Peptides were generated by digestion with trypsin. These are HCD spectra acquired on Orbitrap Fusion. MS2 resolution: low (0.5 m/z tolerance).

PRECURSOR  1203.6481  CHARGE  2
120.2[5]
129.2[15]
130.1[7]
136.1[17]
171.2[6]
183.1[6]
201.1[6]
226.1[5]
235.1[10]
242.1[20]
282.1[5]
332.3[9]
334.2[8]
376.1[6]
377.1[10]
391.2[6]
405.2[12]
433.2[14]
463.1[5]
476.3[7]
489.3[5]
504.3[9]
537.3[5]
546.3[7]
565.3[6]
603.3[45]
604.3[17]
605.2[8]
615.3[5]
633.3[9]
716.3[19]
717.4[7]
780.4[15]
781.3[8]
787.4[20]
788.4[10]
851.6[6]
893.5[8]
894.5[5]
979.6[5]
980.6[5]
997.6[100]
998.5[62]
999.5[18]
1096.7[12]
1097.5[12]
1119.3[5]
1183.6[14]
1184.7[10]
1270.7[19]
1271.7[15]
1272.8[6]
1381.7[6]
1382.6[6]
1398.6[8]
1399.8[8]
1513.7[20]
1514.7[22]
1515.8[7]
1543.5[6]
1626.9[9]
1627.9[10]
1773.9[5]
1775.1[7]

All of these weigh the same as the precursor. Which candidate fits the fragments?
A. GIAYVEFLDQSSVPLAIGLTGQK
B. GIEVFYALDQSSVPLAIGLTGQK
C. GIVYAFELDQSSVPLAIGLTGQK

A fits best. The matched b and y ions number 21 for A, 16 for B and 17 for C.

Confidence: 0.99
Peaks accounted for:
y_3	332.3
y_4	433.2
y_5	546.3
y_6	603.3
y_7	716.3
y_8	787.4
y_10	997.6
y_11	1096.7
y_12	1183.6
y_13	1270.7
y_14	1398.6
y_15	1513.7
y_16	1626.9
y_17	1773.9
b_2	171.2
b_3	242.1
b_4	405.2
b_5	504.3
b_6	633.3
b_7	780.4
b_8	893.5
y_10-H2O	979.6
b_6-H2O	615.3
a_4	377.1
a_5	476.3
imm(F)	120.2
imm(Y)	136.1
y_6 isotope	604.3
y_7 isotope	717.4
b_7 isotope	781.3
y_8 isotope	788.4
b_8 isotope	894.5
y_10 isotope	998.5
y_12 isotope	1184.7
y_13 isotope	1271.7
y_15 isotope	1514.7
y_16 isotope	1627.9
y_17 isotope	1775.1